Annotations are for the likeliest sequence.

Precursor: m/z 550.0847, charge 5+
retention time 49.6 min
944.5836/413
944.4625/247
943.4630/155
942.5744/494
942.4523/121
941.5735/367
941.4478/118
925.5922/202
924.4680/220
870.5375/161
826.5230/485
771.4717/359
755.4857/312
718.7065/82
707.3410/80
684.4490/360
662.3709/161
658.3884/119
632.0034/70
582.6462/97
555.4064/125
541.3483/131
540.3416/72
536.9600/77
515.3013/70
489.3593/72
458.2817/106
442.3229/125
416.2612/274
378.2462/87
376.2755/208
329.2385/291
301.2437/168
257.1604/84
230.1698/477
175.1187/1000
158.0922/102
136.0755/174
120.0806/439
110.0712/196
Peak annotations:
* 175.1187 = y(1)
* 536.9600 = y(11)(3+)
* 582.6462 = y(12)(3+)
* 707.3410 = b(5)
* 718.7065 = b(14)(3+)
* 158.0922 = y(1)-NH3
* 110.0712 = Imm-H
* 120.0806 = Imm-F
* 136.0755 = Imm-Y
* 230.1698 = cleaved tag
Hits:
1. (+229.16)-MMTGGFFHK(+229.16)EEFRPSAPYR: 90%
Calculated mass: 2745.3925 Da
Error: -2.0 ppm
Explained intensity: 31%
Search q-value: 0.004
Protein: 4-aminobutyrate aminotransferase, mitochondrial (Abat, P61922)
Position in protein: 359-377
Organism: Mus musculus
Precursor neutral mass: 2745.387 Da
Residues the ladder does not order: M1-G5, K9-P14, S15-Y18
Probably co-isolated: (+229.16)-VLLEAAVR (2+, m/z 550.36): y(4) 416.2612, b(2) 442.3229, b(3) 555.4064, y(6) 658.3884, b(4) 684.4490, b(5) 755.4857, y(7) 771.4717, b(6) 826.5230, b(7) 925.5922

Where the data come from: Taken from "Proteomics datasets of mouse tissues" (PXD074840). The sample analysed here came from Mus musculus. Sample details: strain: C57BL/6N; sex: male and female mixed in TMT set. The protease used was trypsin. The spectra come from Orbitrap Exploris 240, and fragmentation was by HCD.